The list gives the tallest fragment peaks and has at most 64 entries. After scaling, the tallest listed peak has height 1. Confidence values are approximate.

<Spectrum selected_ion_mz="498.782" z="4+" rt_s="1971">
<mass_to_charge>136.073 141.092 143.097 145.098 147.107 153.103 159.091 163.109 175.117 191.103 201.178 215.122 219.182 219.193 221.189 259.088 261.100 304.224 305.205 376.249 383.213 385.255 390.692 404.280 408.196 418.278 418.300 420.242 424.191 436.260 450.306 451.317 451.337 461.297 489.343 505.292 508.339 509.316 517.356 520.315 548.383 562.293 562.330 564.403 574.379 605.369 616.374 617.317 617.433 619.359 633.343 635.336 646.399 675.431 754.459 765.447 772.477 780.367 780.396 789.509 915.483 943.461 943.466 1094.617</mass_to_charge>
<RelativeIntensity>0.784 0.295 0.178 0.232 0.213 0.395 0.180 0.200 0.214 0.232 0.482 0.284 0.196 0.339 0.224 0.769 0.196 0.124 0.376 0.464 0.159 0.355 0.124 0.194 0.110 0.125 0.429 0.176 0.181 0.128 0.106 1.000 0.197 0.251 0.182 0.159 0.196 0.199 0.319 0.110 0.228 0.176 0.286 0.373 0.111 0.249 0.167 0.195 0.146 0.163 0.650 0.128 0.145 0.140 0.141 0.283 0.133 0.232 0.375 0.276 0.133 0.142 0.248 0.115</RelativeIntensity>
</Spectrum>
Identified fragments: 136.073 (Imm-Y), 376.249 (b1), 424.191 (internal M(+15.99)YL), 451.317 (y1), 505.292 (b2), 564.403 (y2), 633.343 (b4), 675.431 (y3-NH3), 772.477 (y4-NH3), 780.396 (b5), 789.509 (y4), 943.461 (b6)
Interpretation: (+304.21)-AEGAM(+15.99)YLFPQIK(+304.21) [99%]
Calculated monoisotopic mass: 1991.1011 Da; Explained intensity: 29%; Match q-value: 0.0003; Observed mass: 1991.099 Da; Order not fixed by the main ion series: G3-A4, L7-F8, P9-Q10

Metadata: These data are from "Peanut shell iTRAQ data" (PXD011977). Taxonomy: Arachis hypogaea. Protein cleavage by trypsin. The data come from TripleTOF 5600.